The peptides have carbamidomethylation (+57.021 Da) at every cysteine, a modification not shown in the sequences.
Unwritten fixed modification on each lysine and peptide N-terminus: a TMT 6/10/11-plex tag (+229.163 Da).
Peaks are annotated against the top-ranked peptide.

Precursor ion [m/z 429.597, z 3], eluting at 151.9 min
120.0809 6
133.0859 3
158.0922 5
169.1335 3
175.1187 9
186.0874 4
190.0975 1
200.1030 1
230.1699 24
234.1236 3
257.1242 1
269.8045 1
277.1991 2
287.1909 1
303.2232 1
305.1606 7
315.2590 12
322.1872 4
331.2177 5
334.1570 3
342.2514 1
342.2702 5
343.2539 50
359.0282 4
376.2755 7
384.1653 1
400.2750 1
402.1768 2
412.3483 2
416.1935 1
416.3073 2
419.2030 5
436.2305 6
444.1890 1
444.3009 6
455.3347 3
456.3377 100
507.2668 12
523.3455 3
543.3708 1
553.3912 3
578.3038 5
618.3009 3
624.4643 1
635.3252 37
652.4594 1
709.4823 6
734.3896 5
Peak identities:
| m/z | ion |
|---|---|
| 175.1187 | y1 |
| 322.1872 | y2 |
| 436.2305 | y3 |
| 507.2668 | y4 |
| 578.3038 | y5 |
| 635.3252 | y6 |
| 734.3896 | y7 |
| 343.2539 | b1 |
| 456.3377 | b2 |
| 553.3912 | b3 |
| 652.4594 | b4 |
| 709.4823 | b5 |
| 158.0922 | y1-NH3 |
| 305.1606 | y2-NH3 |
| 419.2030 | y3-NH3 |
| 618.3009 | y6-NH3 |
| 315.2590 | a1 |
| 624.4643 | a4 |
| 186.0874 | int. AN |
| 200.1030 | int. GAA |
| 257.1242 | int. AAN |
| 120.0809 | immonium F |
| 230.1699 | tag ion |
Interpretation: ILPVGAANFR (secure, 99%)
Monoisotopic mass: 1285.7709 Da
Explained intensity: 83%
Backbone bonds with an ion: 9 of 9
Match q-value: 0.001
Protein's organism: Homo sapiens
Precursor neutral mass: 1285.769 Da
Specificity: one end was not made by the enzyme

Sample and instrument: The sample derives from Homo sapiens. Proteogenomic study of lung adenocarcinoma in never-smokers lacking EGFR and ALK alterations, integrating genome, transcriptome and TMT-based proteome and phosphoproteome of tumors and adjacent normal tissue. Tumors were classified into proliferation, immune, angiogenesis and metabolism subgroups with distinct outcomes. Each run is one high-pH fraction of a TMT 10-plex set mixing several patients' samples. Recorded for this sample: material: lung tissue; clinical group: never-smoker lung adenocarcinoma without EGFR or ALK alteration; extract: tryptic peptides, high-pH reversed-phase fraction, global proteome; fraction: 24. The proteins had been digested by trypsin. These are HCD spectra acquired on Q Exactive.